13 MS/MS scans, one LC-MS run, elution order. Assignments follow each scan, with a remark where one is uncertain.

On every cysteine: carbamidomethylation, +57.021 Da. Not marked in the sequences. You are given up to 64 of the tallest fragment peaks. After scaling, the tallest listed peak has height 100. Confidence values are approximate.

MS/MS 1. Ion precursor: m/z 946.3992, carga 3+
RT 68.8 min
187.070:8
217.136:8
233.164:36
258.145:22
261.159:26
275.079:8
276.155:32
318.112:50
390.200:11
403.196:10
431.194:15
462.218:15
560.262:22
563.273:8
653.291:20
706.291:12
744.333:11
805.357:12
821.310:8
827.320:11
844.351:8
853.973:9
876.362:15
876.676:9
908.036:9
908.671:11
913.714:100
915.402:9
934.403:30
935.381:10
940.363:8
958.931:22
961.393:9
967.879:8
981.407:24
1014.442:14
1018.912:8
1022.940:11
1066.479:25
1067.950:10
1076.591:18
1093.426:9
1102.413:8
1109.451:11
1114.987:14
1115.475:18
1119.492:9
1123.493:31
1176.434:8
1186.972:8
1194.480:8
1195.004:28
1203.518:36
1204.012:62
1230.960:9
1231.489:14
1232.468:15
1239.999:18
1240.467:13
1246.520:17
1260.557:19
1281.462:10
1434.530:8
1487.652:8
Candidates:
1. ADMLCNSQSNDILQHQGSNCGGTSNK at M+1 (more likely than not)
2. ADMLCN(deam)SQSNDILQHQGSNCGGTSNK (less likely)
Annotation (top candidate): y2+ +NK = 261.159, y6+ = 563.273, y10+ = 981.407, y11+ +Q = 1109.451, y12+ +H = 1246.520, y14+ +LQ = 1487.652, y14++ = 744.333, y17++ +NDI = 915.402, y18++ +S = 958.931, y19++ +Q = 1022.940, y20++ +S = 1066.479, y21++ +N = 1123.493, y22++ +C = 1203.518, b2+ +AD = 187.070, b3+ +M = 318.112, b4+ +L = 431.194, b22++ = 1194.480, y7-NH3+ = 706.291, y19-NH3++ = 1014.442, y21-NH3++ = 1114.987, y22-NH3++ = 1195.004, a4+ = 403.196, internal-CGG = 275.079, y22++ M+1 = 1204.012

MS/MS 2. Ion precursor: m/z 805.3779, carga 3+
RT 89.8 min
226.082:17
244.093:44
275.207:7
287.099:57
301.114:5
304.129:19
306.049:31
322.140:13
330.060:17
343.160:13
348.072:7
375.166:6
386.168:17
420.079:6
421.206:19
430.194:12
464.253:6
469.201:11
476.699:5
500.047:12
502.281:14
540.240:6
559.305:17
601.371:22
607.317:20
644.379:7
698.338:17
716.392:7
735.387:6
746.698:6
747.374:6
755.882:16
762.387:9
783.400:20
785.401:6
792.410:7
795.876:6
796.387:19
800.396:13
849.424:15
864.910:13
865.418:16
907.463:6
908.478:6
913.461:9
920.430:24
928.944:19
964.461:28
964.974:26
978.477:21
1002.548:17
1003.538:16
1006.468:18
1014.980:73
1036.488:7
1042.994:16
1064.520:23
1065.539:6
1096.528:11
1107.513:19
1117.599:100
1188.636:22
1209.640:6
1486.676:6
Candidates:
1. (carb)-DQVTAQEIFQDNHEDGPTAKK (almost certain)
Order taken from the database: D1-Q2, F9-D11, N12-E14, G16-A19
Annotation: y2+ +KK = 275.207, y6+ = 601.371, y7+ +D = 716.392, y10+ +NHE = 1096.528, y13+ +FQD = 1486.676, y14++ +I = 800.396, y15++ +E = 864.910, y16++ +Q = 928.944, y17++ +A = 964.461, y18++ +T = 1014.980, y19++ +V = 1064.520, b2+ +(carb)-DQ = 287.099, b3+ +V = 386.168, y16-NH3++ = 920.430, y18-NH3++ = 1006.468, b4-H2O+ = 469.201, b5-H2O+ = 540.240, internal-TAQE = 430.194, y15++ M+1 = 865.418

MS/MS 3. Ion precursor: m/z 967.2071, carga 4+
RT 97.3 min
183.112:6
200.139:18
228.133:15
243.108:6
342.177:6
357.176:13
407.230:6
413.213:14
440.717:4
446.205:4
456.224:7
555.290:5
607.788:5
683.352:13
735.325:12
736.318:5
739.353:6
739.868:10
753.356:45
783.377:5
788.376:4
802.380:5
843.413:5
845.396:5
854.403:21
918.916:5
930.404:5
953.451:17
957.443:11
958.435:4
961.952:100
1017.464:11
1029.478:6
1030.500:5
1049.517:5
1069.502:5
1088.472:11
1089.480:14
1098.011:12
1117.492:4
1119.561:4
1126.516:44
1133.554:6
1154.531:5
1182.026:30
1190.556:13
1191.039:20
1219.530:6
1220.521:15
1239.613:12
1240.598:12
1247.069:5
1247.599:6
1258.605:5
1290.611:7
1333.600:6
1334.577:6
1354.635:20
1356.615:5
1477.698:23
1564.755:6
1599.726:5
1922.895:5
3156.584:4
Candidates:
1. QVPVMQGTGMQGASIQGGSQPGGFSPGQNQVTPQDHEK at M+1 (highly likely)
Order taken from the database: Q1-V2, P3-M5, G7-M10, G12-A13, S19-Q20, P21-F24, P26-Q30, P33-D35, H36-K38
Annotation: y3+ +HEK = 413.213, y6+ +PQD = 753.356, y7+ +T = 854.403, y8+ +V = 953.451, y13+ = 1477.698, y13++ = 739.353, y14+ +S = 1564.755, y18+ = 1922.895, y18++ = 961.952, y20++ +SQ = 1069.502, y21++ +G = 1098.011, y22++ +G = 1126.516, y23++ +Q = 1190.556, y24++ +I = 1247.069, y25++ +S = 1290.611, y27++ +GA = 1354.635, b2+ +QV = 228.133, b5+ +PVM = 555.290, b6+ +Q = 683.352, b10+ = 1029.478, y6-NH3+ = 736.318, y19-NH3++ = 1017.464, y21-NH3++ = 1089.480, y23-NH3++ = 1182.026, b4-NH3+ = 407.230, a2+ = 200.139, internal-QN = 243.108, internal-NQV = 342.177, internal-PGGFS = 446.205, internal-PVMQ = 456.224

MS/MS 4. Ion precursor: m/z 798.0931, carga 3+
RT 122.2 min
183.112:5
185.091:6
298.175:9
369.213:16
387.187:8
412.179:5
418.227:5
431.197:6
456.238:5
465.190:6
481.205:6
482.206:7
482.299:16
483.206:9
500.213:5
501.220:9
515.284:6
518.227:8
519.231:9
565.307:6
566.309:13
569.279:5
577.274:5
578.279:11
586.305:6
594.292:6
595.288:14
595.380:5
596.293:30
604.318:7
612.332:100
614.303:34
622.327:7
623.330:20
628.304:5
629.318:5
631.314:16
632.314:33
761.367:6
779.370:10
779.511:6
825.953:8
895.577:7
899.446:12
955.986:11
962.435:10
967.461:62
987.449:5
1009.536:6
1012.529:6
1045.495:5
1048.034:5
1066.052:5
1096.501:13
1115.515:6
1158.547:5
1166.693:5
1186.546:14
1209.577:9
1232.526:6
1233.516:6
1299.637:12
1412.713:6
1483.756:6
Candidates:
1. SPLALLAQTCSQIGKPDPPPSSK (highly likely)
Order taken from the database: S1-P2, A7-I13, G14-D17, P20-K23
Annotation: y4+ = 418.227, y5+ +P = 515.284, y6+ +P = 612.332, y10+ = 1009.536, y17++ = 899.446, y18++ +L = 955.986, y19++ +L = 1012.529, y20++ +A = 1048.034, b2+ +SP = 185.091, b3+ +L = 298.175, b4+ +A = 369.213, b5+ +L = 482.299, b6+ +L = 595.380

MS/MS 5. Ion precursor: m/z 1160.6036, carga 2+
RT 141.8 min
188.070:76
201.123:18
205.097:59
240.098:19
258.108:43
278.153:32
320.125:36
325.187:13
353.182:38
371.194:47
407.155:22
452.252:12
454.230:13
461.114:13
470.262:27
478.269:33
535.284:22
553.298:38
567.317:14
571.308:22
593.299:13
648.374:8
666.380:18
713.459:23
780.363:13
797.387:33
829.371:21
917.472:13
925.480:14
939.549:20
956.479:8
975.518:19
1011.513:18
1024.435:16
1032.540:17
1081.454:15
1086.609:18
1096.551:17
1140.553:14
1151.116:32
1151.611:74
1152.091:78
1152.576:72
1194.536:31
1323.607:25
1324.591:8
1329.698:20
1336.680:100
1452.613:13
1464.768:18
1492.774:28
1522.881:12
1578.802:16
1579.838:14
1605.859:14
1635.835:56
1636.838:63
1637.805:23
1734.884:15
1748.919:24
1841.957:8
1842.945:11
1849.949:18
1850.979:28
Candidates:
1. EQIVTIGNKPVETIGFDSIMK at M+1 (highly likely)
Order taken from the database: E1-Q2, P10-V11, T13-I14, S18-I19, M20-K21
Annotation: y2+ +MK = 278.153, y4+ +SI = 478.269, y5+ +D = 593.299, y7+ +GF = 797.387, y9+ +TI = 1011.513, y10+ +E = 1140.553, y12+ +PV = 1336.680, y13+ +K = 1464.768, y14+ +N = 1578.802, y15+ +G = 1635.835, y16+ +I = 1748.919, y17+ +T = 1849.949, y17++ = 925.480, b2+ +EQ = 258.108, b3+ +I = 371.194, b4+ +V = 470.262, b5+ +T = 571.308, b15+ = 1579.838, b17+ +FD = 1841.957, y7-NH3+ = 780.363, b2-H2O+ = 240.098, b3-H2O+ = 353.182, b4-H2O+ = 452.252, b5-H2O+ = 553.298, b6-H2O+ = 666.380, b18-NH3++ = 956.479, p-H2O++ = 1151.116, p-NH3++ = 1151.611, internal-VT = 201.123, internal-GF = 205.097, internal-GFD = 320.125, internal-GFDS = 407.155, y15+ M+1 = 1636.838, b17+ M+1 = 1842.945

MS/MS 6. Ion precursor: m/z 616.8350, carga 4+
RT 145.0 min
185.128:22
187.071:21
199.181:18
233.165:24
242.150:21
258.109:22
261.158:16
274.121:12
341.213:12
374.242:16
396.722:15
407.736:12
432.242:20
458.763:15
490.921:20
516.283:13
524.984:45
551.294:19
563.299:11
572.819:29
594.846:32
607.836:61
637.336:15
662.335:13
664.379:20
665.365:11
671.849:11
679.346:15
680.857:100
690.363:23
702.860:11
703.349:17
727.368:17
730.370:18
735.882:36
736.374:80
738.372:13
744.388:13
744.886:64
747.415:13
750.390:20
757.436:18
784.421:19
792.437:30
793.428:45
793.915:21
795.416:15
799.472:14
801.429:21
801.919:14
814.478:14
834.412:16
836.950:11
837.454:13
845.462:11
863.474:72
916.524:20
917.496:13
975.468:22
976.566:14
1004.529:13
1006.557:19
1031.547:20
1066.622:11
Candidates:
1. LAQHTLQALQSELDSLRADNIK (almost certain)
Order taken from the database: Q3-T5, S15-D19, N20-K22
Annotation: y3+ +NIK = 374.242, y8+ = 916.524, y8++ = 458.763, y9+ +D = 1031.547, y9++ = 516.283, y10++ +L = 572.819, y11++ +E = 637.336, y12++ +S = 680.857, y13++ +Q = 744.886, y14++ +L = 801.429, y15++ +A = 836.950, y21+++ = 784.421, b2+ +LA = 185.128, b5+ +QHT = 551.294, b6+ +L = 664.379, b7+ +Q = 792.437, b7++ = 396.722, b8+ +A = 863.474, b8++ = 432.242, b9+ +L = 976.566, y12-H2O++ = 671.849, y13-H2O++ = 735.882, y13-NH3++ = 736.374, b8-H2O+ = 845.462, internal-AD = 187.071, internal-LQ = 242.150, y15++ M+1 = 837.454

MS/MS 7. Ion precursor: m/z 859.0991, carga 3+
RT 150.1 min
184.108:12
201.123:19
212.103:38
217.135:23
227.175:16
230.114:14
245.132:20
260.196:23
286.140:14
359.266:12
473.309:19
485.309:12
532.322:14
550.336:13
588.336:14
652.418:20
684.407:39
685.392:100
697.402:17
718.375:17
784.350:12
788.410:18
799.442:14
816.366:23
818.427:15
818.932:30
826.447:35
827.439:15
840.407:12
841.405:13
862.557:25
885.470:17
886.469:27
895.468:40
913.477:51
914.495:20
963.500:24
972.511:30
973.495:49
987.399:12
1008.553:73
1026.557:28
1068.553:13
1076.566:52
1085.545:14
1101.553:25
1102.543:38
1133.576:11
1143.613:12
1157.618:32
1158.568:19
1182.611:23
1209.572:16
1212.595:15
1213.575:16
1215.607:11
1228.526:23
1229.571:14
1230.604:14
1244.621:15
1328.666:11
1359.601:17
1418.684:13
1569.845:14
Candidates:
1. LVHSLFESIMSTQESSNPN(deam)NVLK (more likely than not)
2. LVHSLFESIMSTQESSN(deam)PNNVLK (less likely)
Annotation (top candidate): y2+ +LK = 260.196, y3+ +V = 359.266, y4+ +N = 473.309, y5+ +N(deam) = 588.336, y6+ +P = 685.392, y7+ +N = 799.442, y8+ +S = 886.469, y9+ +S = 973.495, y10+ +E = 1102.543, y11+ +Q = 1230.604, y13+ +ST = 1418.684, b5+ = 550.336, b6+ +F = 697.402, b7+ +E = 826.447, b8+ +S = 913.477, b9+ +I = 1026.557, b10+ +M = 1157.618, b11+ +S = 1244.621, y11-H2O+ = 1212.595, y11-NH3+ = 1213.575, b5-H2O+ = 532.322, b8-H2O+ = 895.468, b9-H2O+ = 1008.553, internal-NP-CO = 184.108, internal-SL = 201.123, internal-NP = 212.103, internal-IM-CO = 217.135, internal-TQ = 230.114, internal-IM = 245.132

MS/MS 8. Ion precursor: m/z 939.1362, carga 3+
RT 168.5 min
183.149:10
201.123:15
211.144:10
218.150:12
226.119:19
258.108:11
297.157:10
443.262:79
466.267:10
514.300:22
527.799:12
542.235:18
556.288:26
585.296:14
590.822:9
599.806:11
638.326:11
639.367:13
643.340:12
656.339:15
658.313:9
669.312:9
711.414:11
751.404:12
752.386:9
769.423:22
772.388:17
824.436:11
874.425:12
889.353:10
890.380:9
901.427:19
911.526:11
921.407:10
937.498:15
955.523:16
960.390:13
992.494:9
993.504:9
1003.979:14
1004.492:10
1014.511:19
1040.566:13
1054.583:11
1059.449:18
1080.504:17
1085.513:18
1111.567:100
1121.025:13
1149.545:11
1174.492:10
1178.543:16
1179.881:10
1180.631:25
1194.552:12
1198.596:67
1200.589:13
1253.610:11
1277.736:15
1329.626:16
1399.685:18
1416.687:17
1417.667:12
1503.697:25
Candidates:
1. LSAQGQAISVVGSLSSMSPLEEEAPQAK at M+1 (highly likely)
Order taken from the database: L1-S2, A3-Q6, S9-V10, G12-L14, P25-Q26, A27-K28
Annotation: y2+ +AK = 218.150, y4+ +PQ = 443.262, y5+ +A = 514.300, y6+ +E = 643.340, y7+ +E = 772.388, y8+ +E = 901.427, y9+ +L = 1014.511, y10+ +P = 1111.567, y10++ = 556.288, y11+ +S = 1198.596, y11++ = 599.806, y12+ +M = 1329.626, y13+ +S = 1416.687, y14+ +S = 1503.697, b2+ +LS = 201.123, b6+ = 585.296, b7+ +A = 656.339, b8+ +I = 769.423, b10+ +SV = 955.523, b11+ +V = 1054.583, b7-H2O+ = 638.326, b8-H2O+ = 751.404, b8-NH3+ = 752.386, b10-H2O+ = 937.498, b13-H2O+ = 1180.631, internal-PL-CO = 183.149, internal-PL = 211.144, internal-PQ = 226.119, internal-APQ = 297.157, internal-PLEEEA = 669.312

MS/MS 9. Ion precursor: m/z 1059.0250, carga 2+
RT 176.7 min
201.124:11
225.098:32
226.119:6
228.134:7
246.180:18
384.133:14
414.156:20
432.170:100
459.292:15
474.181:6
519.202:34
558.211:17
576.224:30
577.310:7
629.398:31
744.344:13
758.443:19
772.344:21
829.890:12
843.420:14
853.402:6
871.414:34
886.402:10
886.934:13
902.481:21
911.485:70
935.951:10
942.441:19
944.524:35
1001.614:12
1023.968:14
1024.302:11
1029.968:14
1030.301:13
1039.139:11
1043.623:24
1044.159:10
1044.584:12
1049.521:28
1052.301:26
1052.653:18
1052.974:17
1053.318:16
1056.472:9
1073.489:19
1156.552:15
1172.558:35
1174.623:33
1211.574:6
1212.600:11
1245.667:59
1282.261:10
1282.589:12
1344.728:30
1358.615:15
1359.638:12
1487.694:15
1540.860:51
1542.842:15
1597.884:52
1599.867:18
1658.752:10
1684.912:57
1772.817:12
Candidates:
1. YMHSGPVVAMVWEGLNVVK at M+1 (highly likely)
Order taken from the database: Y1-M2, P6-V7, G14-L15, N16-V17, V18-K19
Annotation: y2+ +VK = 246.180, y4+ +NV = 459.292, y6+ +GL = 629.398, y7+ +E = 758.443, y8+ +W = 944.524, y10+ +MV = 1174.623, y11+ +A = 1245.667, y12+ +V = 1344.728, y14+ +PV = 1540.860, y15+ +G = 1597.884, y16+ +S = 1684.912, y17++ +H = 911.485, b3+ +YMH = 432.170, b4+ +S = 519.202, b5+ +G = 576.224, b7+ +PV = 772.344, b8+ +V = 871.414, b9+ +A = 942.441, b10+ +M = 1073.489, b11+ +V = 1172.558, b13+ +WE = 1487.694, b13++ = 744.344, b17++ = 935.951, y17-H2O++ = 902.481, b3-H2O+ = 414.156, b5-H2O+ = 558.211, b8-H2O+ = 853.402, a8+ = 843.420, p-H2O++ = 1049.521, internal-HS = 225.098, internal-LN = 228.134

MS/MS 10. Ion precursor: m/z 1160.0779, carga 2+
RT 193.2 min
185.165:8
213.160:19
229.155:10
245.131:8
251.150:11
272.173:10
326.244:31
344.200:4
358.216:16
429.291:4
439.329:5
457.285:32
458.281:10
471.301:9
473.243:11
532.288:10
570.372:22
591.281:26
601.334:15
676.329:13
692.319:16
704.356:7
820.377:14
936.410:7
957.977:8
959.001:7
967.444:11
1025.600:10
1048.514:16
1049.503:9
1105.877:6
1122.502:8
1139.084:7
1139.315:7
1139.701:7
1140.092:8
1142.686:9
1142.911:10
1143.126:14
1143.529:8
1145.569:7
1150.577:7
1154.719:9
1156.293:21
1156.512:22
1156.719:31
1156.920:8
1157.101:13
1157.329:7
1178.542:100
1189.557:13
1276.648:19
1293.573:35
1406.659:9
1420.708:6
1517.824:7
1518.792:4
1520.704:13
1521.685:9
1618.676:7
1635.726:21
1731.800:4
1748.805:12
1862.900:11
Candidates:
1. VILMLLDNLDPNFQSDQQSK at M+1 (highly likely)
Order taken from the database: V1-I2, P11-N12, S15-K20
Annotation: y6+ = 692.319, y7+ +Q = 820.377, y8+ +F = 967.444, y10+ +PN = 1178.542, y11+ +D = 1293.573, y12+ +L = 1406.659, y13+ +N = 1520.704, y14+ +D = 1635.726, y15+ +L = 1748.805, b2+ +VI = 213.160, b3+ +L = 326.244, b4+ +M = 457.285, b5+ +L = 570.372, b9+ = 1025.600, y4-NH3+ = 473.243, y14-NH3+ = 1618.676, y15-NH3+ = 1731.800, a2+ = 185.165, a4+ = 429.291, p-H2O++ = 1150.577, internal-LM = 245.131, internal-ILM = 358.216, internal-ILML = 471.301

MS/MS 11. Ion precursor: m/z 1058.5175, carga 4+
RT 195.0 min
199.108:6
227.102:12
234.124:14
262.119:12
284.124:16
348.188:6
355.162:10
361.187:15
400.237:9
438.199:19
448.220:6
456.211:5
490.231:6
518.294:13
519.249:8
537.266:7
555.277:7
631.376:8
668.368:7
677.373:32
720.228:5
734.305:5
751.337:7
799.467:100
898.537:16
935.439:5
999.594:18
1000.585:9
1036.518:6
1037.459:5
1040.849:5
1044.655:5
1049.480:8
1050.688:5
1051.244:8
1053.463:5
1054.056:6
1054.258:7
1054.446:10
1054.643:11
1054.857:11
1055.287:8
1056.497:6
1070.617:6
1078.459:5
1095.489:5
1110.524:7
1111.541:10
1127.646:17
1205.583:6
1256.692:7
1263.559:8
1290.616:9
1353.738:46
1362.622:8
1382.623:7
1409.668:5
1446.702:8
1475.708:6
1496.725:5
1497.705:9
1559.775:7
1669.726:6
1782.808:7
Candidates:
1. NFVENFCAITGQSLNHVLCNQDSDLPEGATVPALGLSNK at M+1 (more likely than not)
2. NFVENFCAITGQSLN(deam)HVLCNQDSDLPEGATVPALGLSNK (less likely)
Annotation (top candidate): y3+ +SNK = 348.188, y5+ +GL = 518.294, y6+ +L = 631.376, y8+ +PA = 799.467, y8++ = 400.237, y9+ +V = 898.537, y10+ +T = 999.594, y11+ +A = 1070.617, y12+ +G = 1127.646, y13+ +E = 1256.692, y14+ +P = 1353.738, y14++ = 677.373, y36+++ = 1290.616, b2+ +NF = 262.119, b3+ +V = 361.187, b4+ +E = 490.231, b6+ +NF = 751.337, b9+ +CAI = 1095.489, b24++ = 1382.623, y14-H2O++ = 668.368, y30-NH3++ = 1559.775, b6-NH3+ = 734.305, b9-NH3+ = 1078.459, a2+ = 234.124, internal-PE-CO = 199.108, internal-PE = 227.102, internal-PEG = 284.124, internal-PEGA = 355.162, internal-PEGAT = 456.211, internal-PEGATV = 555.277

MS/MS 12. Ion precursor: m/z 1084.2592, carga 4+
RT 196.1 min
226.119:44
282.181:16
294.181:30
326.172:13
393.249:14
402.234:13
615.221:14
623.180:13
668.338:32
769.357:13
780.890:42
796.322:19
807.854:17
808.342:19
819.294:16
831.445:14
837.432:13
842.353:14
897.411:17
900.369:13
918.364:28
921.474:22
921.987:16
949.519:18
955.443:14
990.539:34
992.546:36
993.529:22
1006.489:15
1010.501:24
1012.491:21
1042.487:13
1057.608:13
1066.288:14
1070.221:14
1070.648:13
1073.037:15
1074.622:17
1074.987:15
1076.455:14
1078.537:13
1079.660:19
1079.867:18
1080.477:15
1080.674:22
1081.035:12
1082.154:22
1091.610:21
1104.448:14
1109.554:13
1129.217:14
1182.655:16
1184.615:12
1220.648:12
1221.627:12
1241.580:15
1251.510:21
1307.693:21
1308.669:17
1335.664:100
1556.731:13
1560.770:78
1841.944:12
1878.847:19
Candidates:
1. EMDSCPVVGEFPCQNDINLSQAPALPQPEVIQNMTEFK at M+1 (more likely than not)
2. EMDSCPVVGEFPCQNDIN(deam)LSQAPALPQPEVIQNMTEFK (less likely)
3. EMDSCPVVGEFPCQN(deam)DINLSQAPALPQPEVIQNMTEFK (less likely)
Annotation (top candidate): y2+ +FK = 294.181, y6+ = 769.357, y7+ +Q = 897.411, y8+ +I = 1010.501, y9+ +V = 1109.554, y11+ +PE = 1335.664, y11++ = 668.338, y13+ +PQ = 1560.770, y13++ = 780.890, y14++ +L = 837.432, y16+ +PA = 1841.944, y16++ = 921.474, b5+ = 623.180, b7+ +PV = 819.294, b8+ +V = 918.364, b10+ +GE = 1104.448, b11+ +F = 1251.510, b8-H2O+ = 900.369, internal-PAL = 282.181, internal-PEV = 326.172, internal-PCQND = 615.221

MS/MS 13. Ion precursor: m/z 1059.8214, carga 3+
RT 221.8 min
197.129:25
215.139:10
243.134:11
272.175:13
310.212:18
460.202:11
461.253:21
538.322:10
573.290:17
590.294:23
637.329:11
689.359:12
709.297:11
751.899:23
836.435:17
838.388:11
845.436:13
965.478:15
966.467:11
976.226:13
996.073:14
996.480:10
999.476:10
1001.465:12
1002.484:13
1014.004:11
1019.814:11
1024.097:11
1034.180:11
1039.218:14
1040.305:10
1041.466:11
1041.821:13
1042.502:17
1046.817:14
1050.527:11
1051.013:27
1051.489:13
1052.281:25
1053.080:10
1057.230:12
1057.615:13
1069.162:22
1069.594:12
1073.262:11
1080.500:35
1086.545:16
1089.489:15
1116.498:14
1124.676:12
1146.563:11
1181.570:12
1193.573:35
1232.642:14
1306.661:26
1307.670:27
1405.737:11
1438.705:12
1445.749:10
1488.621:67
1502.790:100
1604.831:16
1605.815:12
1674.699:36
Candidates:
1. TVHADLSNYDEDGAWPVLLDEFVEWQK at M+1 (highly likely)
Order taken from the database: T1-L6, S7-Y9, D12-G13, W25-K27
Annotation: y3+ +WQK = 461.253, y4+ +E = 590.294, y5+ +V = 689.359, y6+ +F = 836.435, y7+ +E = 965.478, y8+ +D = 1080.500, y9+ +L = 1193.573, y10+ +L = 1306.661, y11+ +V = 1405.737, y12+ +P = 1502.790, y12++ = 751.899, y16++ = 966.467, b6+ = 637.329, b9+ +SNY = 1001.465, b10+ +D = 1116.498, b13++ +EDG = 709.297, b14+ +A = 1488.621, b15+ +W = 1674.699, internal-PV = 197.129, internal-PVL = 310.212, internal-PVLLD = 538.322, y10+ M+1 = 1307.670

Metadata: The biological material was derived from Homo sapiens. Sample details: material: cell lysate tryptic digest; method: 1D RP UHPLC-MS/MS, 240 min gradient. Protease used: trypsin. Fragmentation = HCD.